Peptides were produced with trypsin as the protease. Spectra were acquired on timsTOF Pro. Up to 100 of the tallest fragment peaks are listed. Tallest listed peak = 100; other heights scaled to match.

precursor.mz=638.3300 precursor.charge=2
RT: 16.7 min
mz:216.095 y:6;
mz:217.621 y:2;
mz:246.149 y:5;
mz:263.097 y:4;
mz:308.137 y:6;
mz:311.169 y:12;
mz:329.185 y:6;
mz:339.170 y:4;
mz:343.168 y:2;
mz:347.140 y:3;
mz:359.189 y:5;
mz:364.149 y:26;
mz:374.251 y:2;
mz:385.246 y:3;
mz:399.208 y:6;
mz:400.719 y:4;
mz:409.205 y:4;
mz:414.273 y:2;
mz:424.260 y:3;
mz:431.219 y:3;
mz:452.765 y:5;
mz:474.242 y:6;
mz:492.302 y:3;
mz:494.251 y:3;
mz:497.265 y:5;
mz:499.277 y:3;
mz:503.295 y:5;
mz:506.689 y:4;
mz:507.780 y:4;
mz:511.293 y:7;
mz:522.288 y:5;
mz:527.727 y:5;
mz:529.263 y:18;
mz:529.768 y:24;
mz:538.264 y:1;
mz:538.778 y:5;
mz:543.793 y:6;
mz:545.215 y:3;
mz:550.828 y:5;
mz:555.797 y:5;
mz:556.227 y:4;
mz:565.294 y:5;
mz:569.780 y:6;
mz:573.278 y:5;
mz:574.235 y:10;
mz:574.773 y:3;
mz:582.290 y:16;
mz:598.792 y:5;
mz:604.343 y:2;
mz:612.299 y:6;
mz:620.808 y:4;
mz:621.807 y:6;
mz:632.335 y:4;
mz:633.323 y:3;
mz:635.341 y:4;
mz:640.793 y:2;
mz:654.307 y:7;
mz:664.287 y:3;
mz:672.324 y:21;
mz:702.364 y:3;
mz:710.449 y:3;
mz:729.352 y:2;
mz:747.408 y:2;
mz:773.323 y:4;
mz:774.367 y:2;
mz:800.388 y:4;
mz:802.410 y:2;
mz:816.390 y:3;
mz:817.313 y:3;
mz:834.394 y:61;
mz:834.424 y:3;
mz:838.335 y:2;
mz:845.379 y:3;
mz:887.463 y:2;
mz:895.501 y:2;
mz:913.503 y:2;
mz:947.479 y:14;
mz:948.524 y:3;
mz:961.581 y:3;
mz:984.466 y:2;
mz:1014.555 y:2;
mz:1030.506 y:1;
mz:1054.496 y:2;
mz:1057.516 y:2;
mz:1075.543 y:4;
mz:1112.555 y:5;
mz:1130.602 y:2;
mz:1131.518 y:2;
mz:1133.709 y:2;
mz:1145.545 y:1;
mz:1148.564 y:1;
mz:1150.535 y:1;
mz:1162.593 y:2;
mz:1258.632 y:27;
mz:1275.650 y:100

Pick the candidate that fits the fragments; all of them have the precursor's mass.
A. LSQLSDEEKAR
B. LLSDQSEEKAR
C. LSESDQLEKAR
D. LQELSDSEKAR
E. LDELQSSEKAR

The answer is A.

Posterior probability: 99%
Interpreted peaks:
1275.650 → prec+
834.394 → y7+
529.768 → y9-NH3++
529.263 → y9-H2O++
947.479 → y8+
311.169 → b3-H2O+
511.293 → b5-H2O+
329.185 → b3+
474.242 → y8++
573.278 → y10-NH3++
503.295 → y4+
632.335 → y5+
1075.543 → y9+
816.390 → y7-H2O+
424.260 → b4-H2O+
729.352 → y6-H2O+
1057.516 → y9-H2O+
374.251 → y3+
1030.506 → b9+
538.264 → y9++
1145.545 → y10-NH3+